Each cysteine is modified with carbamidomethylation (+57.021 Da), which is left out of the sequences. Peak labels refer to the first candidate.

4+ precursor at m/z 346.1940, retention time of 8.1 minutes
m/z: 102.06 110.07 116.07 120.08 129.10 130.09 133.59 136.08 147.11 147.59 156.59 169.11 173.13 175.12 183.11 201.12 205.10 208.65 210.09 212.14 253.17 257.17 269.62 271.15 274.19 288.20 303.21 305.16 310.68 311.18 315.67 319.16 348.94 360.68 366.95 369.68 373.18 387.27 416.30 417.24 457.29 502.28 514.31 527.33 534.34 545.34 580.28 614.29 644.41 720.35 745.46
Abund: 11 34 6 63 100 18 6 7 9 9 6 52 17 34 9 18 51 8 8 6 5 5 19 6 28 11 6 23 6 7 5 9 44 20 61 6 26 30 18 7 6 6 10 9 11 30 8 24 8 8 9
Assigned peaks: immonium E = 102.06 | immonium H = 110.07 | y1-H2O = 129.10 | y1-NH3 = 130.09 | y1 = 147.11 | b2²⁺ = 147.59 | b3²⁺ = 205.10 | y3²⁺ = 208.65 | b4²⁺ = 269.62 | y2 = 303.21 | b5²⁺ = 319.16 | b6-H2O²⁺ = 360.68 | b6²⁺ = 369.68 | y3 = 416.30 | y4-H2O = 527.33 | y4 = 545.34 | y5 = 644.41 | b6-H2O = 720.35 | y6 = 745.46
Putative peptide: HRN[+0.9840]EVTVELRK
Assignment confidence: 0.98
Mods: deamidation on N3; Formula: C58H100N20O19; Precursor error: -0.3 ppm; Share of listed intensity explained: 40%; Bond coverage: 9 of 10; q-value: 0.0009; Neutral mass: 1380.747 Da

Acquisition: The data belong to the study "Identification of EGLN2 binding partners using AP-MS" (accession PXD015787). The biological material was derived from Homo sapiens. GST pull-down from cell lysates; proteins reduced, alkylated and trypsin-digested overnight; peptides desalted and analysed by nanoLC-MS/MS on Easy nLC 1000 coupled to Q Exactive HF. The sample: material: cell lysate GST pull-down; extract: GST affinity purification, tryptic peptides. Protease used: trypsin. Fragmentation used: HCD.